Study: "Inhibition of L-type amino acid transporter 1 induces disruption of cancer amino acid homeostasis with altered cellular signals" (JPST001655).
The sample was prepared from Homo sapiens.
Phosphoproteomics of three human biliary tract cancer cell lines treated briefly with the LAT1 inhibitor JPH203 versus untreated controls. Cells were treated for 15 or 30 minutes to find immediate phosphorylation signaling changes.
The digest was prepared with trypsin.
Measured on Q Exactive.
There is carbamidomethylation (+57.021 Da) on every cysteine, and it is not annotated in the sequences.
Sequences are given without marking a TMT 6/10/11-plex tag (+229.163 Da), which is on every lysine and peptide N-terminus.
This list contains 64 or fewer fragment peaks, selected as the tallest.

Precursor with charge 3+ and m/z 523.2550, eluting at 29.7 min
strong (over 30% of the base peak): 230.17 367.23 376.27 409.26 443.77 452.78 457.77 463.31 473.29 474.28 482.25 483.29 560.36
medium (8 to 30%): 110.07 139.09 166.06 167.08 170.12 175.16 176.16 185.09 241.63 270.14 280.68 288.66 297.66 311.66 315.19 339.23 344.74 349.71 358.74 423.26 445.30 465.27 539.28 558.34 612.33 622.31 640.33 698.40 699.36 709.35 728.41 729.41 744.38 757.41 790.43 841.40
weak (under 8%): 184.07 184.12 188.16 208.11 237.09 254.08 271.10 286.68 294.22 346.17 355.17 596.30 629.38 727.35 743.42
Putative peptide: HDGTSNS(+79.97)PSK (75%); or HDGTS(+79.97)NSPSK (15%); or HDGT(+79.97)SNSPSK (5%)
Species: Homo sapiens
Fragment ions (best match):
mz,ion
376.27,y_1
463.31,y_2
560.36,y_3
280.68,y_3++
367.23,b_1
184.12,b_1++
482.25,b_2
241.63,b_2++
539.28,b_3
270.14,b_3++
640.33,b_4
727.35,b_5
841.40,b_6
445.30,y_2-H2O
629.38,y_4-H3PO4
315.19,y_4-H3PO4++
743.42,y_5-H3PO4
622.31,b_4-H2O
311.66,b_4-H2O++
709.35,b_5-H2O
355.17,b_5-H2O++
339.23,a_1
612.33,a_4
699.36,a_5
167.08,internal PS-H2O
185.09,internal PS
110.07,imm H
230.17,tag ion